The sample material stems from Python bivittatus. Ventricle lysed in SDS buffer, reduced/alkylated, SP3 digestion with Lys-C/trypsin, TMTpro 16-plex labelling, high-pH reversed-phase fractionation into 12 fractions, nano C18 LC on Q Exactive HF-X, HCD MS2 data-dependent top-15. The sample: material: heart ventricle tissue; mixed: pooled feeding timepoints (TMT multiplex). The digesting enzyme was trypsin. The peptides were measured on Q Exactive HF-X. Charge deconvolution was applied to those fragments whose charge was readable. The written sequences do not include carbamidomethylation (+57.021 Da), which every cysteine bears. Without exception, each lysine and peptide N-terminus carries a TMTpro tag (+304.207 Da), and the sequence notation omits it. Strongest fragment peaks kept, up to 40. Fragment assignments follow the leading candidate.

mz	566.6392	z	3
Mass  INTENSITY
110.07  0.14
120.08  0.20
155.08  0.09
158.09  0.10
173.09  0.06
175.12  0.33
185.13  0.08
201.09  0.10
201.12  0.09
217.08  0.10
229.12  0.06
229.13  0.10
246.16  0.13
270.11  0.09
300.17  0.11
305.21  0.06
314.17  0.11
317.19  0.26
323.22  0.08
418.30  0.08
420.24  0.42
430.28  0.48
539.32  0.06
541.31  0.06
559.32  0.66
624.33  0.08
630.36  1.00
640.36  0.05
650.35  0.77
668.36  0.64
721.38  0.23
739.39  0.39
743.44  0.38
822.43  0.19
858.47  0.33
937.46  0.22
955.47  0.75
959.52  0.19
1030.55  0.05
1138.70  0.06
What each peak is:
y1 +R 175.12
y2 +A 246.16
y3 +A 317.19
y4 +I 430.28
y5 +E 559.32
y6 +A 630.36
y7 +L 743.44
y8 +D 858.47
y9 +T 959.52
y10 +A 1030.55
b1 +D 420.24
b3 +FT 668.36
b4 +A 739.39
b6 +TD 955.47
y1-17 158.09
y2-17 229.13
y3-17 300.17
y5-18 541.31
b3-18 650.35
b4-18 721.38
b5-18 822.43
b6-18 937.46
a2 539.32
a3 640.36
internal TA-18 155.08
internal TA 173.09
internal LA 185.13
internal AE 201.09
internal DL-28 201.12
internal TD 217.08
internal DL 229.12
internal LAE 314.17
Imm-F 120.08
whole tag 305.21
Top candidate: DFTATDLAEIAAR
Match confidence: confident
Next best: none close
Modified residues: only the fixed ones | Molecular formula: C68[13C]7H121N17[15N]2O25 | Precursor mass error: +0.1 ppm | Intensity explained: 94% | Bond coverage: 11 of 12 | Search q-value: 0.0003 | Precursor neutral mass: 1696.896 Da | Residues the ladder does not order: F2-T3